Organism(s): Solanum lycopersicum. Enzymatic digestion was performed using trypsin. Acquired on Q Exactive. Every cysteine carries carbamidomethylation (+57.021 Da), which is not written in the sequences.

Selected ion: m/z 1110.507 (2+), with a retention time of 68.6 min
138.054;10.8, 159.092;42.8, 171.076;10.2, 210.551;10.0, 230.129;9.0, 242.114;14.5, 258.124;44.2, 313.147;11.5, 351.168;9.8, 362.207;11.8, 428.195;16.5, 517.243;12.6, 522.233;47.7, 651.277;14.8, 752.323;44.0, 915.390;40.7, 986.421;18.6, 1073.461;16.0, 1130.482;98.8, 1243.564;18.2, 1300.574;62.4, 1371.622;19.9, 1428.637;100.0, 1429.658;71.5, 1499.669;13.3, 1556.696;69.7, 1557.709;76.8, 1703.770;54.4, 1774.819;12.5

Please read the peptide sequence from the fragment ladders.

The 2+ precursor ion, m/z 1110.507, has neutral mass 2218.999 Da.

y series (read from the C-terminus; start 19.018, water plus a proton):
y(n) 362.207: +343.189 = an open gap
y(n) 522.233: +160.026 = C(+57.02)
y(n) 651.277: +129.044 = E
y(n) 752.323: +101.046 = T
y(n) 915.390: +163.067 = Y
y(n) 986.421: +71.031 = A
y(n) 1073.461: +87.040 = S
y(n) 1130.482: +57.021 = G
y(n) 1243.564: +113.082 = L/I
y(n) 1300.574: +57.010 = G
y(n) 1371.622: +71.048 = A
y(n) 1428.637: +57.015 = G
y(n) 1499.669: +71.032 = A
y(n) 1556.696: +57.027 = G
y(n) 1703.770: +147.074 = F
y(n) 1774.819: +71.049 = A
MH+ exceeds the last y ion by 445.19, corresponding to an open gap

b ladder from the N-terminus, baseline proton = 1.007:
b2 258.124: +257.117 = possibly A + W, or E + Q (order not shown)
b(n) 517.243: +259.119 = possibly C(+57.02) + V, or K + M, or M + Q (order not shown)

From b 258.124, y 1774.819 and the neutral mass: 188.07 = possibly G + M, or S + T (order not shown)

Result: [257.117][188.07]AFGAGAGLGSAYTEC[343.189], incomplete where a mass is shown. Each L may be isoleucine.

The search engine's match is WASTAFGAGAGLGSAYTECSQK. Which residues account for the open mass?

- WA: calculated 257.116, observed 257.117
- ST: calculated 188.080, observed 188.07
- SQK: calculated 343.186, observed 343.189
Whole peptide: calculated 2218.995 Da, measured 2218.999.

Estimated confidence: firm
Assignments:
159.092 imm(W)
230.129 a2
258.124 b2
362.207 y3
428.195 b4-H2O
517.243 b5
522.233 y4
651.277 y5
752.323 y6
915.390 y7
986.421 y8
1073.461 y9
1130.482 y10
1243.564 y11
1300.574 y12
1371.622 y13
1428.637 y14
1499.669 y15
1556.696 y16
1557.709 y16 isotope
1703.770 y17
1774.819 y18